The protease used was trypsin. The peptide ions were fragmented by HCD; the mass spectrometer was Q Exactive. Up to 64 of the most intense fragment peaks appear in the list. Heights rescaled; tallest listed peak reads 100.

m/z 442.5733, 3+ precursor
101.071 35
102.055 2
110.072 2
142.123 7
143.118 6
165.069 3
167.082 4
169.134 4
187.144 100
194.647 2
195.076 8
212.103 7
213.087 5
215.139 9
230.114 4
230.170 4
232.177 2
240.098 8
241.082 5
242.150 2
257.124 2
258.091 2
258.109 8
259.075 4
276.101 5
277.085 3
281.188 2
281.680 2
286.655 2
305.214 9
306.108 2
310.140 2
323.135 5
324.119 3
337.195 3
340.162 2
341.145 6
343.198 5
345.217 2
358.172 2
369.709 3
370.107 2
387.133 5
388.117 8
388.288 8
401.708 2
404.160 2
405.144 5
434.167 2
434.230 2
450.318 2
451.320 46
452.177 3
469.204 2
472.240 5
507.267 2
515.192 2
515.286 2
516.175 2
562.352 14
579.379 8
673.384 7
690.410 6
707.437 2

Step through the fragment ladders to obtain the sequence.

The precursor's neutral mass is 1324.698 Da, given m/z 442.5733 and charge 3+.

y ladder from the C-terminus, baseline water + proton = 19.018:
y1 451.320: +432.302 = K(+304.21)
y2 579.379: +128.059 = Q
y3 707.437: +128.058 = Q
From the final y ion to the whole peptide (MH+): 618.27 = an unassigned stretch

With a proton (1.007) as the starting point, the b ladder from the N-terminus reads:
b2 215.139: +214.132 = a gap (could be L/I + T, in either order)
b3 343.198: +128.059 = Q
b4 472.240: +129.042 = E

Joining the ladders at b 472.240 and y 707.437: 147.04 = M(+15.99)

Together the steps give (214.132 Da)QEM[Oxidation]QQK[TMTpro], with each open stretch written as its mass.

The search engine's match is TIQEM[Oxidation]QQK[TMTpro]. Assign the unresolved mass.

Gap 214.132 -> TI (214.132)
Calculated mass 1324.698 Da; observed 1324.698 Da.

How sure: almost certain
Fragment ions: y1 451.320 | y2 579.379 | y3 707.437 | b2 215.139 | b3 343.198 | b4 472.240 | y2-NH3 562.352 | y2-NH3^2+ 281.680 | y3-NH3 690.410 | a2 187.144 | int QE-CO 230.114 | int QE-H2O 240.098 | int IQ 242.150 | int QQ 257.124 | int QE 258.109 | int EM[Oxidation]-H2O 259.075 | int M[Oxidation]Q 276.101 | int EM[Oxidation] 277.085 | int QEM[Oxidation]-H2O 387.133 | int M[Oxidation]QQ 404.160 | int QEM[Oxidation] 405.144 | Imm-Q 101.071 | Imm-E 102.055 | intact tag 305.214